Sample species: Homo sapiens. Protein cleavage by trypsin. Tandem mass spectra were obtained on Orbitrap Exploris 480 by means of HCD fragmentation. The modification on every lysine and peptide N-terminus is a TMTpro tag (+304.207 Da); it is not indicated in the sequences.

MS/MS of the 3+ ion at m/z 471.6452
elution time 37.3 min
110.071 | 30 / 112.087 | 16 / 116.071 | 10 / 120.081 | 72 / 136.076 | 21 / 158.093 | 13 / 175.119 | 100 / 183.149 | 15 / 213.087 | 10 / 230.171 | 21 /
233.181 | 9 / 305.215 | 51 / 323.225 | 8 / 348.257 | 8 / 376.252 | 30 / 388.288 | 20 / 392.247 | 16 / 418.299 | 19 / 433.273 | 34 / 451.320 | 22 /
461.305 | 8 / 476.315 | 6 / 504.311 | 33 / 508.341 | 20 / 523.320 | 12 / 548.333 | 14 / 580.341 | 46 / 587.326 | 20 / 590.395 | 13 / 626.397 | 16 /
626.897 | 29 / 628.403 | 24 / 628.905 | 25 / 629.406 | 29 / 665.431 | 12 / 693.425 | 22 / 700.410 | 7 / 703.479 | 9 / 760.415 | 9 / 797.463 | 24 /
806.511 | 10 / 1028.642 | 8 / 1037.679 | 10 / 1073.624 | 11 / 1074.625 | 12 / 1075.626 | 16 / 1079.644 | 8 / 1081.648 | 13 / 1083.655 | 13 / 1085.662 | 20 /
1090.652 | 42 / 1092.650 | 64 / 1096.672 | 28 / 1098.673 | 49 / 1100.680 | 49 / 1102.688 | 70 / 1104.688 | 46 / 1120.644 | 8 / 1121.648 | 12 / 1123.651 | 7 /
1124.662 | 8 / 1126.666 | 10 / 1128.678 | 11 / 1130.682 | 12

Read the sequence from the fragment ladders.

The 3+ precursor at m/z 471.6452 corresponds to a neutral mass of 1411.914 Da.

b ladder from the N-terminus, baseline proton = 1.007:
b1 376.252: +375.245 = A with the terminal +304.21
b2 523.320: +147.068 = F
b3 580.341: +57.021 = G
b4 693.425: +113.084 = L/I
b5 806.511: +113.086 = L/I
Spacing between the final b ion and MH+ minus water: 588.40 = a gap consistent with K(+304.21) + R

Reading, N- to C-terminus: AFGLL<gap 588.40> (unresolved stretches are given as masses). Mass does not tell L from I, so L stands for either.

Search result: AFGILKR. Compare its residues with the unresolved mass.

K(tmtpro)R weighs 588.403, for the gap of 588.40.
Peptide mass: 1411.916 Da (calculated).

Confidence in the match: 99%
Assignments: 175.12 = y1 | 1037.68 = y6 | 376.25 = b1 | 523.32 = b2 | 580.34 = b3 | 693.43 = b4 | 806.51 = b5 | 158.09 = y1-NH3 | 590.40 = y2-NH3 | 703.48 = y3-NH3 | 348.26 = a1 | 665.43 = a4 | 112.09 = Imm-R-NH3 | 120.08 = Imm-F | 305.22 = cleaved tag